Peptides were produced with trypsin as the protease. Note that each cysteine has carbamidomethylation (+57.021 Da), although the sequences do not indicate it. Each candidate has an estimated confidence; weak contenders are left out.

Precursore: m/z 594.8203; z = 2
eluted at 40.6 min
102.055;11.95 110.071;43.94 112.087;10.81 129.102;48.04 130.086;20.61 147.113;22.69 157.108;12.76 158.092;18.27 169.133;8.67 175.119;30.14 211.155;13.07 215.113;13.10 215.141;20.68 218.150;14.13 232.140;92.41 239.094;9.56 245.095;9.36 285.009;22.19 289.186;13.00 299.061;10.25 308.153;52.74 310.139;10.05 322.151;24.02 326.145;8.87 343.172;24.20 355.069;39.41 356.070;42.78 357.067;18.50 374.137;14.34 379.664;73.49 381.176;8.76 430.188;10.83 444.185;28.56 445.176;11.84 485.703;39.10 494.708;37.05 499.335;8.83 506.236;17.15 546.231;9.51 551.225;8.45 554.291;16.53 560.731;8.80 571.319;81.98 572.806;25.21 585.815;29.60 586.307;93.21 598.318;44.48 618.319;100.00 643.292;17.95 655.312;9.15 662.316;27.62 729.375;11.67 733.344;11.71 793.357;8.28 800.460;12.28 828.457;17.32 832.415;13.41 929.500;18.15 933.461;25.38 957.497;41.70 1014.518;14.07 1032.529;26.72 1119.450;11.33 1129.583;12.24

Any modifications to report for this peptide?
Yes, it bears deamidation on N5.

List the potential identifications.
RVTVN[+0.9840]GTVEGR (99%)

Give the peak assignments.
175.12 = y1, 232.14 = y2, 618.32 = y6, 733.34 = y7, 832.42 = y8, 933.46 = y9, 1032.53 = y10, 571.32 = b5, 828.46 = b8, 957.50 = b9, 1014.52 = b10, 157.11 = y1-H2O, 158.09 = y1-NH3, 215.11 = y2-NH3, 343.17 = y3-H2O, 554.29 = b5-NH3, 800.46 = a8, 929.50 = a9, 585.82 = parent-H2O++, 586.31 = parent-NH3++, 102.06 = imm. E, 112.09 = imm. R-NH3

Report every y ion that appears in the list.
y1, y2, y6, y7, y8, y9 and y10.

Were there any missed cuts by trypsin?
Cleavage was missed after R1, for a total of 1.

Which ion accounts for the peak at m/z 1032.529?
The peak at m/z 1032.529 comes from y10, that is, the last 10 residues (VTVNGTVEGR), charge 1+.